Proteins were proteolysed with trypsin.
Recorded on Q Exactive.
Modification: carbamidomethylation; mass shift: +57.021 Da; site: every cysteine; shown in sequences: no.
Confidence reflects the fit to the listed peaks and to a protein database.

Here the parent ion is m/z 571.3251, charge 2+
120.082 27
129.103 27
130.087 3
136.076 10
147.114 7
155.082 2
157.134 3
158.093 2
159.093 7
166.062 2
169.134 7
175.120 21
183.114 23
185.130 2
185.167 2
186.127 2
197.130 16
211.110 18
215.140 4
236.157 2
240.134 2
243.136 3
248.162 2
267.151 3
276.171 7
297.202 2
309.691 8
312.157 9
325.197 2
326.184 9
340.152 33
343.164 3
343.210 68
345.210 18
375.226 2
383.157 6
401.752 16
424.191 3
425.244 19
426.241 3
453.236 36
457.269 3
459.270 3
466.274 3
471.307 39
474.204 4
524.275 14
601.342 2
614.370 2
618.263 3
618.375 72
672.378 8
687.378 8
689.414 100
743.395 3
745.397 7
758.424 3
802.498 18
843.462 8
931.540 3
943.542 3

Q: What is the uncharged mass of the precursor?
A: Subtract 1.00728 from the m/z and multiply the result by 2: 1140.636 Da.

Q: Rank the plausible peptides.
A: (-17.03)-QVEIAFKPAR, near certain

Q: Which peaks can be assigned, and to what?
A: [(120.082, "Imm-F"), (157.134, "int. IA-CO"), (158.093, "y1-NH3+"), (175.120, "y1+"), (183.114, "a2+"), (185.130, "int. IA"), (211.110, "b2+"), (215.140, "int. EI-CO"), (243.136, "int. EI"), (276.171, "int. FK"), (309.691, "y5++"), (312.157, "a3+"), (325.197, "y3-H2O+"), (326.184, "y3-NH3+"), (340.152, "b3+"), (343.210, "y3+"), (345.210, "y6++"), (401.752, "y7++"), (425.244, "a4+"), (453.236, "b4+"), (457.269, "y8-H2O++"), (466.274, "y8++"), (471.307, "y4+"), (524.275, "b5+"), (618.375, "y5+"), (689.414, "y6+"), (802.498, "y7+"), (931.540, "y8+")]

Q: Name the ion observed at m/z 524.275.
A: m/z: 524.275 | Ion: b5+ | Description: the first 5 residues (QVEIA), charge 1+

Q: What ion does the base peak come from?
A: That peak, m/z 689.414, is y6+: the last 6 residues (AFKPAR), charge 1+.

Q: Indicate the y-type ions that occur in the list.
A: y1, y3, y4, y5, y6, y7 and y8.

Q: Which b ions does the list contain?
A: b2, b3, b4 and b5.